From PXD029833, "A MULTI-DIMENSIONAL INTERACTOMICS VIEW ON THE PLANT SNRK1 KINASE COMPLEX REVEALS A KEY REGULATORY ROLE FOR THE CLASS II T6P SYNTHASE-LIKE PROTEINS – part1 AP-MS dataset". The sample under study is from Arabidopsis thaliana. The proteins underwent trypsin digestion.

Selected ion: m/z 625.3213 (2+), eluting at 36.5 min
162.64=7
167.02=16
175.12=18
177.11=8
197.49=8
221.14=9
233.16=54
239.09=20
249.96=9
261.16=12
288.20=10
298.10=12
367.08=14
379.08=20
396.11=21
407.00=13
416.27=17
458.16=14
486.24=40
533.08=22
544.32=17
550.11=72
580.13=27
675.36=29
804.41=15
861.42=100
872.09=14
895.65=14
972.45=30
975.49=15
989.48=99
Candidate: FLQGEMQQLR, 99%
Formula: C54H88N16O16S
Precursor mass error: -0.4 ppm
Explained intensity: 57%
Bond coverage: 8 of 9
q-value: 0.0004
Measured neutral mass: 1248.628 Da
Order taken from the database: F1-L2
Ions assigned: [(861.42, "y7"), (989.48, "y8"), (233.16, "a2"), (486.24, "y8-18^2+"), (972.45, "y8-17"), (675.36, "y5"), (175.12, "y1"), (416.27, "y3"), (544.32, "y4"), (804.41, "y6"), (261.16, "b2"), (288.20, "y2")]